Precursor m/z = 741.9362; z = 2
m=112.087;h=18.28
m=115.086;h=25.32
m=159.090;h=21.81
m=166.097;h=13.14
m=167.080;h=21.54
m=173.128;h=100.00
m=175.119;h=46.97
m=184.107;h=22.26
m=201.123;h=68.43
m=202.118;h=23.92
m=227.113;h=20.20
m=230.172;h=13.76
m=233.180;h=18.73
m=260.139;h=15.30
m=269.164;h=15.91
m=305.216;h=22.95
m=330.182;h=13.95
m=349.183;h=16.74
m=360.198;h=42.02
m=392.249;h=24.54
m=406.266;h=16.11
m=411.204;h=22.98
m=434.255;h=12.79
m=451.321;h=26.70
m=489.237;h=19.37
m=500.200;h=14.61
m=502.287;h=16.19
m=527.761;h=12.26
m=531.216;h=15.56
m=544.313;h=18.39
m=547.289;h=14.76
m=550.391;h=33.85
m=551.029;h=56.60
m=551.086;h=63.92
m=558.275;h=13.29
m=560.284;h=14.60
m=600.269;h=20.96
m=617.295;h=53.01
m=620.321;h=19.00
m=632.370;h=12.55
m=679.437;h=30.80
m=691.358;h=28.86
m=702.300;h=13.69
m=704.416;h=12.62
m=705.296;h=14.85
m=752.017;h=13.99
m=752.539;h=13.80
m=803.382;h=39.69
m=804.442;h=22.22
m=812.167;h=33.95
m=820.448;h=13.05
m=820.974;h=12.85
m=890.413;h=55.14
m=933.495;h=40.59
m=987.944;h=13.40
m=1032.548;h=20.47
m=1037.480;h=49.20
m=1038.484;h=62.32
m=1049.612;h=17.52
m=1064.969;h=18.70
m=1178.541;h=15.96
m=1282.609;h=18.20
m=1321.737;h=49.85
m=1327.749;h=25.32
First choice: (+304.21)-EGEALEVK(+304.21)
How sure: firm
Alternative assignments: none in contention
Mods: a TMTpro tag on the N-terminus and a TMTpro tag on K8
Molecular formula: C53[13C]14H113N11[15N]4O21
Intensity explained: 17%
Backbone bonds with an ion: 6 of 7
From protein: Mitochondrial import receptor subunit TOM70 (TOMM70, O94826)
Species: Homo sapiens
Precursor neutral mass: 1481.858 Da
Order taken from the database: G2-E3
Matched peaks:
m=112.087;h=18.28 n/a
m=115.086;h=25.32 n/a
m=159.090;h=21.81 n/a
m=166.097;h=13.14 n/a
m=167.080;h=21.54 n/a
m=173.128;h=100.00 n/a
m=175.119;h=46.97 n/a
m=184.107;h=22.26 n/a
m=201.123;h=68.43 n/a
m=202.118;h=23.92 n/a
m=227.113;h=20.20 n/a
m=230.172;h=13.76 n/a
m=233.180;h=18.73 n/a
m=260.139;h=15.30 n/a
m=269.164;h=15.91 n/a
m=305.216;h=22.95 tag ion
m=330.182;h=13.95 n/a
m=349.183;h=16.74 n/a
m=360.198;h=42.02 n/a
m=392.249;h=24.54 n/a
m=406.266;h=16.11 a1
m=411.204;h=22.98 n/a
m=434.255;h=12.79 b1
m=451.321;h=26.70 y1
m=489.237;h=19.37 n/a
m=500.200;h=14.61 n/a
m=502.287;h=16.19 n/a
m=527.761;h=12.26 n/a
m=531.216;h=15.56 n/a
m=544.313;h=18.39 n/a
m=547.289;h=14.76 n/a
m=550.391;h=33.85 y2
m=551.029;h=56.60 n/a
m=551.086;h=63.92 n/a
m=558.275;h=13.29 n/a
m=560.284;h=14.60 n/a
m=600.269;h=20.96 n/a
m=617.295;h=53.01 n/a
m=620.321;h=19.00 b3
m=632.370;h=12.55 n/a
m=679.437;h=30.80 y3
m=691.358;h=28.86 b4
m=702.300;h=13.69 n/a
m=704.416;h=12.62 n/a
m=705.296;h=14.85 n/a
m=752.017;h=13.99 n/a
m=752.539;h=13.80 n/a
m=803.382;h=39.69 n/a
m=804.442;h=22.22 b5
m=812.167;h=33.95 n/a
m=820.448;h=13.05 n/a
m=820.974;h=12.85 n/a
m=890.413;h=55.14 n/a
m=933.495;h=40.59 b6
m=987.944;h=13.40 n/a
m=1032.548;h=20.47 b7
m=1037.480;h=49.20 n/a
m=1038.484;h=62.32 n/a
m=1049.612;h=17.52 y7
m=1064.969;h=18.70 n/a
m=1178.541;h=15.96 n/a
m=1282.609;h=18.20 n/a
m=1321.737;h=49.85 n/a
m=1327.749;h=25.32 n/a

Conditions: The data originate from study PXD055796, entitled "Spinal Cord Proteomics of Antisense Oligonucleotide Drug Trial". The analysed material came from Homo sapiens. The protease here was trypsin. Acquisition details: instrument Orbitrap Astral, fragmentation HCD.